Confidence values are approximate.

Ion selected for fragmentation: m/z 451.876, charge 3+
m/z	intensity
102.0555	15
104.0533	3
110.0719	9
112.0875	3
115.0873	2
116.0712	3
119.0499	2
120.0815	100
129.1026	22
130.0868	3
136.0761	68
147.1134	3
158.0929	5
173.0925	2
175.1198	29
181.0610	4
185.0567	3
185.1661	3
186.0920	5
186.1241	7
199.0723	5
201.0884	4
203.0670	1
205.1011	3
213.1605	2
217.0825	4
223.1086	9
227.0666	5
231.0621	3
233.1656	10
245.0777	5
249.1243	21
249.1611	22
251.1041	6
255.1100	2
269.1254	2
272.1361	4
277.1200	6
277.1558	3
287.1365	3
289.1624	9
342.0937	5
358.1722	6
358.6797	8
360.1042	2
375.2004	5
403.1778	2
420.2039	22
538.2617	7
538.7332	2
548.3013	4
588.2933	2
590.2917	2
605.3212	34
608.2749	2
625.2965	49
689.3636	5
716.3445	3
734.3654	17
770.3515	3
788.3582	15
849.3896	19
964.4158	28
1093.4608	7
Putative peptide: IFEDDEGKMNR
Est. probability: 0.99
Protein: D-aminoacyl-tRNA deacylase (dtd, A0AA87NPB8) | Residues: 54-64 | Measured neutral mass: 1352.606 Da
Assigned peaks:
mz,ion
102.06,immonium E
104.05,immonium M
112.09,immonium R-NH3
120.08,immonium F
158.09,y_1-NH3
175.12,y_1
186.12,internal GK
203.07,internal DD-CO
217.08,internal ED-CO
227.07,internal ED-H2O
231.06,internal DD
233.17,a_2
245.08,internal ED
249.12,internal FE-CO
272.14,y_2-NH3
277.12,internal FE
289.16,y_2
342.09,internal EDD-H2O
358.68,y_6-H2O++
360.10,internal EDD
403.18,y_3-NH3
420.20,y_3
548.30,y_4
588.29,y_5-NH3
605.32,y_5
716.34,y_6-H2O
734.37,y_6
849.39,y_7
964.42,y_8
1093.46,y_9
Likely co-fragmented peptide: LYSYAER, 2+, precursor 451.23. Ions: b_2 277.16, y_3 375.20, y_4 538.26, y_5 625.30, y_6 788.36

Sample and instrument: Recorded for this sample: material: cell pellet. The digestion used trypsin. Spectra were acquired on Q Exactive.